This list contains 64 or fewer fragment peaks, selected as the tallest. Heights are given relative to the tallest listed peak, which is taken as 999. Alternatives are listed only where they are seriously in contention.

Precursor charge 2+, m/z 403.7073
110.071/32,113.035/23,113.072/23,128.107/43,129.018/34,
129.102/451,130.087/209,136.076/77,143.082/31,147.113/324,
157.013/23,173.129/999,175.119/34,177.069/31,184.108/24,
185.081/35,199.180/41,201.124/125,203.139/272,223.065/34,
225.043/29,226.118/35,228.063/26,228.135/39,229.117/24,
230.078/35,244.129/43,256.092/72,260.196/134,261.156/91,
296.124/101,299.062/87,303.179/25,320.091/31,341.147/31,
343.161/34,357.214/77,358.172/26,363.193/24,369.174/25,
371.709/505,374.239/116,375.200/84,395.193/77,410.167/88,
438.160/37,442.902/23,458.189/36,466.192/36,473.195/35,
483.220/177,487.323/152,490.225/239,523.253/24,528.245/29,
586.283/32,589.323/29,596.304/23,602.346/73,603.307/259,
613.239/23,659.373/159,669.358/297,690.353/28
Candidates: {"M[+15.9949]GDLNIK": "very strong, 99%"}
Molecular formula: C33H59N9O12S | Intensity explained: 42% | Backbone bonds with an ion: 6 of 6 | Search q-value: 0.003 | Taxon: Clostridioides difficile | Measured neutral mass: 805.400 Da
Fragment matches:
y1-H2O 129.102
y1-NH3 130.087
y1 147.113
a2 177.069
b3-CH4SO 256.092
y2 260.196
b3 320.091
DLN internal 343.161
y3-NH3 357.214
b4-CH4SO 369.174
parent-CH4SO^2 371.709
y3 374.239
parent-NH3^2 395.193
b5-CH4SO 483.220
y4 487.323
b6-CH4SO 596.304
y5 602.346
y6 659.373

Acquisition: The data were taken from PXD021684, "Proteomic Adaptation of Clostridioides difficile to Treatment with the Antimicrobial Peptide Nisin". Sample: Clostridioides difficile 630. Sample details: strain: 630Δerm; genotype: wild type; material: cells; medium: brain heart infusion; treatment: none (control, before nisin); time: 0 min; extract: membrane fraction; method: Q Exactive, top10 DDA. Peptides were generated by digestion with trypsin. Peptide fragmentation: HCD.